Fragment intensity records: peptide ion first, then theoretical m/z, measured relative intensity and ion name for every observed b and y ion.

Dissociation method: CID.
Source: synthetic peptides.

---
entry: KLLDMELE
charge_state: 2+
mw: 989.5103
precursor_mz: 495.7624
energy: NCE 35
mz: [148.060, 242.186, 261.145, 355.270, 365.694, 390.187, 422.236, 470.297, 521.228, 601.338, 636.255, 730.380, 749.339, 843.464]
rel_int: [18, 3, 26, 20, 2, 10, 11, 13, 9, 23, 15, 55, 6, 100]
assignment: ["y1", "b2", "y2", "b3", "b6^2+", "y3", "b7^2+", "b4", "y4", "b5", "y5", "b6", "y6", "b7"]

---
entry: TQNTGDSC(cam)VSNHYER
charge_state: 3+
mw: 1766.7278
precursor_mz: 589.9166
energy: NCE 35
mz: [230.114, 445.204, 532.733, 576.249, 633.762, 662.273, 712.797, 769.818]
rel_int: [12, 1, 1, 6, 3, 19, 15, 100]
assignment: ["b2", "b4", "y8^2+", "y9^2+", "y10^2+", "y11^2+", "y12^2+", "y13^2+"]

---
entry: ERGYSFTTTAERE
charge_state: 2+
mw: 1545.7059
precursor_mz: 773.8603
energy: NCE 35
mz: [286.151, 304.162, 433.204, 504.241, 506.236, 593.268, 605.289, 700.334, 706.337, 709.339, 740.336, 807.384, 841.384, 942.432, 954.453, 1041.485, 1043.479, 1114.516, 1204.548, 1243.559, 1261.570]
rel_int: [4, 8, 1, 5, 2, 2, 5, 24, 7, 100, 4, 11, 3, 3, 9, 12, 4, 8, 3, 15, 21]
assignment: ["b2", "y2", "y3", "y4", "b4", "b5", "y5", "b12^2+", "y6", "y12^2+", "b6", "y7", "b7", "b8", "y8", "y9", "b9", "b10", "y10", "b11", "y11"]

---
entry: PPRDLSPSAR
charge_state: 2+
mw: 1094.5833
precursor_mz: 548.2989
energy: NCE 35
mz: [175.119, 195.113, 246.156, 259.140, 290.166, 315.682, 333.188, 351.214, 373.196, 382.208, 425.725, 430.241, 451.246, 461.243, 466.241, 499.773, 517.273, 579.325, 630.357, 666.357, 745.384, 763.410, 850.442, 901.485, 921.479, 998.538]
rel_int: [23, 3, 7, 3, 2, 3, 15, 20, 2, 2, 9, 20, 100, 17, 49, 54, 31, 7, 89, 12, 74, 2, 6, 3, 42, 2]
assignment: ["y1", "b2", "y2", "y5^2+", "b5^2+", "y6^2+", "y3", "b3", "y7^2+", "b7^2+", "b8^2+", "y4", "y8^2+", "b9^2+", "b4", "y9^2+", "y5", "b5", "y6", "b6", "y7", "b7", "b8", "y8", "b9", "y9"]

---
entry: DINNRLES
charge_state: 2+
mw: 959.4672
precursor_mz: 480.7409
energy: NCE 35
mz: [229.118, 235.092, 343.161, 348.177, 363.698, 366.685, 428.220, 457.204, 504.278, 613.305, 618.321, 726.389, 732.363, 855.432]
rel_int: [13, 5, 3, 3, 3, 3, 100, 2, 2, 7, 5, 22, 33, 20]
assignment: ["b2", "y2", "b3", "y3", "b6^2+", "y6^2+", "b7^2+", "b4", "y4", "b5", "y5", "b6", "y6", "b7"]

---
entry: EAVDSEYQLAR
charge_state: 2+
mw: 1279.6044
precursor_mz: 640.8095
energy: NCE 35
mz: [201.087, 246.156, 300.155, 359.240, 415.182, 433.722, 487.299, 491.235, 502.214, 540.770, 576.288, 631.257, 650.362, 779.405, 794.320, 866.437, 922.379, 981.464, 1035.463, 1080.532, 1106.500]
rel_int: [8, 38, 9, 58, 8, 2, 64, 8, 4, 39, 2, 8, 100, 42, 10, 56, 9, 78, 14, 17, 11]
assignment: ["b2", "y2", "b3", "y3", "b4", "y7^2+", "y4", "y8^2+", "b5", "y9^2+", "y10^2+", "b6", "y5", "y6", "b7", "y7", "b8", "y8", "b9", "y9", "b10"]

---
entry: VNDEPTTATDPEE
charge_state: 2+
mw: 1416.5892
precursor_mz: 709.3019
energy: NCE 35
mz: [329.146, 374.156, 458.188, 489.183, 555.241, 590.230, 656.289, 661.268, 757.336, 762.315, 828.373, 863.363, 929.421, 960.416, 1044.448, 1089.458, 1270.543]
rel_int: [5, 41, 38, 78, 3, 47, 12, 100, 77, 15, 50, 1, 86, 79, 53, 2, 10]
assignment: ["b3", "y3", "b4", "y4", "b5", "y5", "b6", "y6", "b7", "y7", "b8", "y8", "b9", "y9", "b10", "y10", "b12"]

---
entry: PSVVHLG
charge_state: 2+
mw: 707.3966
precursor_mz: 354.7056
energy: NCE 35
mz: [185.092, 189.123, 260.648, 284.160, 317.190, 326.182, 383.229, 425.251, 520.288, 524.319, 611.351]
rel_int: [24, 38, 60, 8, 81, 20, 9, 20, 100, 53, 61]
assignment: ["b2", "y2", "b5^2+", "b3", "b6^2+", "y3", "b4", "y4", "b5", "y5", "y6"]

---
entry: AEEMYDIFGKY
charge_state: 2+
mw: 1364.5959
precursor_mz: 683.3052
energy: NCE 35
mz: [201.087, 310.176, 330.130, 367.198, 461.170, 514.266, 518.744, 583.265, 592.768, 624.233, 627.350, 647.787, 739.260, 742.377, 852.344, 905.440, 999.413, 1036.481, 1056.434, 1165.523, 1184.529]
rel_int: [14, 14, 25, 58, 19, 100, 6, 31, 89, 50, 25, 8, 19, 47, 81, 50, 69, 39, 28, 50, 81]
assignment: ["b2", "y2", "b3", "y3", "b4", "y4", "y8^2+", "y9^2+", "b10^2+", "b5", "y5", "y10^2+", "b6", "y6", "b7", "y7", "b8", "y8", "b9", "y9", "b10"]

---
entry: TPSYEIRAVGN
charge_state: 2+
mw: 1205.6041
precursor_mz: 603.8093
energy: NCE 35
mz: [190.082, 199.108, 286.140, 289.151, 360.188, 379.711, 424.219, 449.203, 459.738, 461.243, 504.759, 509.272, 516.289, 537.783, 553.285, 578.246, 629.373, 691.330, 758.416, 847.431, 918.468, 921.479, 1008.511, 1017.536, 1074.558, 1105.564]
rel_int: [13, 17, 5, 5, 7, 5, 6, 10, 33, 3, 13, 80, 50, 24, 100, 21, 63, 11, 78, 14, 21, 35, 58, 49, 14, 2]
assignment: ["y2", "b2", "b3", "y3", "y4", "y7^2+", "b7^2+", "b4", "b8^2+", "y8^2+", "y9^2+", "b9^2+", "y5", "b10^2+", "y10^2+", "b5", "y6", "b6", "y7", "b7", "b8", "y8", "y9", "b9", "b10", "y10"]

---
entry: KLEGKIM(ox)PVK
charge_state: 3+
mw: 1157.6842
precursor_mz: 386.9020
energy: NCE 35
mz: [147.113, 302.180, 343.234, 371.229, 394.739, 459.260, 490.269, 506.797, 515.802, 556.345, 603.353]
rel_int: [7, 7, 7, 7, 20, 37, 7, 37, 100, 3, 3]
assignment: ["y1", "y5^2+", "y3", "b3", "y7^2+", "y8^2+", "y4", "b9^2+", "y9^2+", "b5", "y5"]

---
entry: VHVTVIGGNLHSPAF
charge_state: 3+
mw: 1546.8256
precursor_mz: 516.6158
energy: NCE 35
mz: [166.086, 325.205, 421.208, 439.248, 450.222, 495.790, 506.764, 536.319, 558.267, 564.320, 607.836, 649.403, 656.356, 691.881, 785.394, 899.437]
rel_int: [12, 1, 2, 1, 6, 3, 1, 3, 2, 3, 4, 4, 3, 100, 1, 2]
assignment: ["y1", "b6^2+", "y4", "b9^2+", "y9^2+", "b10^2+", "y10^2+", "b5", "y5", "b11^2+", "b12^2+", "b6", "y13^2+", "b14^2+", "y7", "y9"]

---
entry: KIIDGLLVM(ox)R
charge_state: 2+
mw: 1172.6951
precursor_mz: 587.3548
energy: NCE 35
mz: [242.186, 322.154, 355.270, 421.223, 470.297, 523.307, 527.319, 534.307, 640.403, 647.391, 704.412, 753.487, 819.439, 852.555, 932.523, 999.591, 1045.607]
rel_int: [5, 4, 7, 11, 68, 2, 2, 14, 25, 5, 100, 7, 39, 5, 80, 4, 36]
assignment: ["b2", "y2", "b3", "y3", "b4", "y9^2+", "b5", "y4", "b6", "y5", "y6", "b7", "y7", "b8", "y8", "b9", "y9"]